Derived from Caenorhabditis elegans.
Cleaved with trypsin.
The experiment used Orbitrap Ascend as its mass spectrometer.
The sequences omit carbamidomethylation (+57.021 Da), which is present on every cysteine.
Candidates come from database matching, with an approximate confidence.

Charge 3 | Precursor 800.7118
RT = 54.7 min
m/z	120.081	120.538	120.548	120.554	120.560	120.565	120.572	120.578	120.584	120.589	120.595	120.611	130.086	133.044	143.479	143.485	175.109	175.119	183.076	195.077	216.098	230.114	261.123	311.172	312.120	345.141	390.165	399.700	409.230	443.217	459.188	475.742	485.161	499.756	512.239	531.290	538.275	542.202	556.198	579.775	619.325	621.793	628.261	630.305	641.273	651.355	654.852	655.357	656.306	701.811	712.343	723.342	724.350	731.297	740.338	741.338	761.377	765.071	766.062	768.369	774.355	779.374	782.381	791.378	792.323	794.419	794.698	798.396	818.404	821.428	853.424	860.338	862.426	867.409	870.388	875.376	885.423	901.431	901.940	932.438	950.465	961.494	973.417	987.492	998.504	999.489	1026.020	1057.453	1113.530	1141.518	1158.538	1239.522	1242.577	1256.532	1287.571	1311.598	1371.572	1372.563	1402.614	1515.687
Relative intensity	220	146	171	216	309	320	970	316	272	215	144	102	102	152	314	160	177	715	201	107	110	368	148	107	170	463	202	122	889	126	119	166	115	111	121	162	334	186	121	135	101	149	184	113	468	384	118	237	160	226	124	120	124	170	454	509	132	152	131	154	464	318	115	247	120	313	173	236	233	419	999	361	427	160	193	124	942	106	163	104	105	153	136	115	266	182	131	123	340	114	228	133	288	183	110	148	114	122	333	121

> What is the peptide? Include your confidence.
1) MTDGHVVLPYECISM[+15.9949]IEPHR (confidence 0.99)

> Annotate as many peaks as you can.
853.424 [b8+]; 885.423 [y7+]; 409.230 [y3+]; 175.119 [y1+]; 641.273 [b6+]; 774.355 [y12++]; 740.338 [b7+]; 821.428 [y7-CH4SO+]; 651.355 [y5+]; 1113.530 [b10+]; 538.275 [y4+]; 1402.614 [b12+]; 779.374 [p-CH4SO+++]; 1242.577 [b11+]; 998.504 [y8+]; 798.396 [y6+]; 1158.538 [y9+]; 701.811 [b12++]; 390.165 [internal-PYE]; 542.202 [b5+]; 794.698 [p-H2O+++]; 475.742 [b9++]; 867.409 [y7-H2O+]; 133.044 [immonium C(cam)]; 621.793 [b11++]; 261.123 [y4-NH3++]; 579.775 [y9++]; 443.217 [y7++]; 875.376 [b15++]; 712.343 [a7+]; 399.700 [y6++]; 1515.687 [b13+]; 723.342 [y18+++]; 1141.518 [y9-NH3+]; 499.756 [y8++]; 1287.571 [y10+]; 950.465 [b9+]